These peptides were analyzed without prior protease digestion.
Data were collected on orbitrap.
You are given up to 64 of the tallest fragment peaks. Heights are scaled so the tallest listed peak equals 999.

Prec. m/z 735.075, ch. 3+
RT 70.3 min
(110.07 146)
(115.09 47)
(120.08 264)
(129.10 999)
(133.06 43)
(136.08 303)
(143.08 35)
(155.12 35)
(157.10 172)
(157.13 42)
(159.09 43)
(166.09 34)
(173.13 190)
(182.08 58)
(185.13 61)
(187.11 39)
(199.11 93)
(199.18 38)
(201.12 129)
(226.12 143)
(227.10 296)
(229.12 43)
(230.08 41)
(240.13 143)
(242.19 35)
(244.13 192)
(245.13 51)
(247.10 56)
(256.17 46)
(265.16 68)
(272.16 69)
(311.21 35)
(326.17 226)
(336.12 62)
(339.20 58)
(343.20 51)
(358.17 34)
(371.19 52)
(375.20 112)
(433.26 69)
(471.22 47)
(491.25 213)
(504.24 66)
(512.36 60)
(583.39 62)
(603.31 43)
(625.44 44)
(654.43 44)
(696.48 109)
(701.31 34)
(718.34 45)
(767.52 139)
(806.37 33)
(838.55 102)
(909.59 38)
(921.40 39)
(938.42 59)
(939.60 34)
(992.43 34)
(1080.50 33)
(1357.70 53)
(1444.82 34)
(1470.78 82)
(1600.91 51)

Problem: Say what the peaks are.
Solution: 133.06: y1 +N, 247.10: y2 +N, 375.20: y3 +K, 504.24: y4 +E, 603.31: y5 +V, 718.34: y6 +D, 938.42: y8 +GY, 1080.50: y10 +AA, 157.10: b2 +GV, 244.13: b3 +S, 939.60: b10, 1600.91: b17, 230.08: y2-NH3, 358.17: y3-NH3, 701.31: y6-NH3, 921.40: y8-NH3, 992.43: y9-NH3, 226.12: b3-H2O, 339.20: b4-H2O, 129.10: a2, 115.09: internal-AA-CO, 143.08: internal-AA, 157.13: internal-LA-CO, 173.13: internal-SL-CO, 185.13: internal-LA, 187.11: internal-VS, 201.12: internal-SL, 229.12: internal-VE, 242.19: internal-LK, 256.17: internal-LAA, 272.16: internal-SLA, 336.12: internal-GYD, 343.20: internal-SLAA, 136.08: imm Y

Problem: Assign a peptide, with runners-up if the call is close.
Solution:
  GVSLAALKKALAAAGYDVEKNN (confidence 99%)

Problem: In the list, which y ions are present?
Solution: y1, y2, y3, y4, y5, y6, y8 and y10.

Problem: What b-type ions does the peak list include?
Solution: b2, b3, b10 and b17.